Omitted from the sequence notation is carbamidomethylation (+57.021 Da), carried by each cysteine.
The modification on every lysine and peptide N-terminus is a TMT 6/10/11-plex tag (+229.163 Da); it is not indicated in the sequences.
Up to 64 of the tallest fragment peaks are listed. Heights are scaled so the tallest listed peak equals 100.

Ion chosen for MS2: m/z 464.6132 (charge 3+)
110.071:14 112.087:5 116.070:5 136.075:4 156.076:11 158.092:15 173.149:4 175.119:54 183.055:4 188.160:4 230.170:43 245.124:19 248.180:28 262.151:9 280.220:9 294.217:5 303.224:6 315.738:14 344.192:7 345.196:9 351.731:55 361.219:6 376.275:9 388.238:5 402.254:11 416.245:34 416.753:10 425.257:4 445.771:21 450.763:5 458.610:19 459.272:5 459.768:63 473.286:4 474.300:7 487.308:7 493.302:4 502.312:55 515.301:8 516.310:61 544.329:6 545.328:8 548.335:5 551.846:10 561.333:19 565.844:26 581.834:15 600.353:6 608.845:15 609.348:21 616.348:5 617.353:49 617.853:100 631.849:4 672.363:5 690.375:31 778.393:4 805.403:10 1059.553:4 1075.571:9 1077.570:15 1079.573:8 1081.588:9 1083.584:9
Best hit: KDESLVSR (0.99)
Modifications: only the fixed ones | Intensity explained: 44% | Bonds covered: 7 of 7 | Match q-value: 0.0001 | Protein match: Nucleoporin NUP35 (Nup35, Q8R4R6) | Organism: Mus musculus | Stretches of unproven order: none
Peaks accounted for: 112.09 (Imm-R-NH3); 158.09 (y1-NH3); 175.12 (y1); 230.17 (cleaved tag); 245.12 (y2-NH3); 262.15 (y2); 294.22 (b1^2); 344.19 (y3-NH3); 351.73 (b2^2); 361.22 (y3); 450.76 (b4-H2O^2); 458.61 (precursor-H2O^3); 459.77 (b4^2); 474.30 (y4); 516.31 (b5^2); 561.33 (y5); 565.84 (b6^2); 600.35 (b7-H2O^2); 672.36 (y6-H2O); 690.38 (y6); 805.40 (y7)

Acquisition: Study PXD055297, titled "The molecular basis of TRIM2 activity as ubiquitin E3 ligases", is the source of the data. The study's record names Homo sapiens and Mus musculus. The digest was prepared with trypsin. Fragmentation by HCD.